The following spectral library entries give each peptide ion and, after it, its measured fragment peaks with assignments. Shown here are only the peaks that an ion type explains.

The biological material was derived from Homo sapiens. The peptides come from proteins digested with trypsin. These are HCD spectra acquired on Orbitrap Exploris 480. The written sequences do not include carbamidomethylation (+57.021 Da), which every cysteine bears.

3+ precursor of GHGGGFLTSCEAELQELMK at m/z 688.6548
120.081 72 immonium F
129.103 48 y1-H2O
130.087 36 y1-NH3
133.043 60 immonium C(cam)
147.113 66 y1
195.088 31 b2
201.087 23 EA internal
215.139 16 LT internal
242.151 17 LQ internal
248.070 21 SC internal
258.108 21 QE internal
278.153 41 y2
290.081 19 CE internal
355.175 19 b8-H2O²⁺
364.180 21 b8²⁺
371.193 32 ELQ internal
377.114 14 SCE internal
391.238 24 y3
398.692 14 b9-H2O²⁺
513.221 64 b6
520.280 35 y4
598.310 21 a7
626.304 100 b7
631.315 17 y5-NH3
648.338 44 y5
709.343 38 b8-H2O
727.353 29 b8
761.424 77 y6
796.375 27 b9-H2O
814.386 20 b9
890.464 75 y7
961.504 93 y8
1090.545 51 y9
1103.458 14 b11
1250.571 24 y10
Estimated confidence: 0.99